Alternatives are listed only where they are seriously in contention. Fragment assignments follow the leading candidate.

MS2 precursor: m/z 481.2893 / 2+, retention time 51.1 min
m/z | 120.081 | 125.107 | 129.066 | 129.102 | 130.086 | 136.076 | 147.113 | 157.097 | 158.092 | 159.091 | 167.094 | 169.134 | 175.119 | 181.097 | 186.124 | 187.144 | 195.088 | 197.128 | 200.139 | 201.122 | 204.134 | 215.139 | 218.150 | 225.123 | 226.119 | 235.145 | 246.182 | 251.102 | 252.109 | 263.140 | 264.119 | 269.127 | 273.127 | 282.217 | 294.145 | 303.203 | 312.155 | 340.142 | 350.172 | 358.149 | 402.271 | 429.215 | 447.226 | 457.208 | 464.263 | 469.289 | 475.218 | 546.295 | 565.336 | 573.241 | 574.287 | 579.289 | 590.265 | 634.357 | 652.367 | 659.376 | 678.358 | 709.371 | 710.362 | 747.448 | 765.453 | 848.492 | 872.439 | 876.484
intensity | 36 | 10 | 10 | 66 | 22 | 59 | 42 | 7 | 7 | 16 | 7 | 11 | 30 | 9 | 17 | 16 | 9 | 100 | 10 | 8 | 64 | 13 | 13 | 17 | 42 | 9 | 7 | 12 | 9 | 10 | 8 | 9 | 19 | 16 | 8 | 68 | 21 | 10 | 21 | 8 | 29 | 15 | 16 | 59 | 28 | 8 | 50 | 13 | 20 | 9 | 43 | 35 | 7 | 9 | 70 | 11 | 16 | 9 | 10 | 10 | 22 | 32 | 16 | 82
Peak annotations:
* 147.113 = y1 +K
* 204.134 = y2 +G
* 303.203 = y3 +V
* 402.271 = y4 +V
* 565.336 = y5 +Y
* 652.367 = y6 +S
* 765.453 = y7 +I
* 848.492 = y8 +T(-18.01)
* 197.128 = b2 +IT(-18.01)
* 659.376 = b6
* 129.102 = y1-18
* 130.086 = y1-17
* 186.124 = y2-18
* 634.357 = y6-18
* 169.134 = a2
* 282.217 = a3
* 350.172 = int(SYV)
* 447.226 = int(T(-18.01)ISY)
* 136.076 = immonium Y
Best match: IT(-18.01)ISYVVGK
Probability: 85%
Mods: dehydration on T2; Calculated monoisotopic mass: 960.5644 Da; Share of listed intensity explained: 46%; Cleavages seen: 8 of 8; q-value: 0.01

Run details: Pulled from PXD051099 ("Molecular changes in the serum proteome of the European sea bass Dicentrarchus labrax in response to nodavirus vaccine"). The sample analysed here came from Dicentrarchus labrax. Sample conditions: material: blood serum. Proteins were subjected to digestion with trypsin. Spectra from Orbitrap Exploris 480.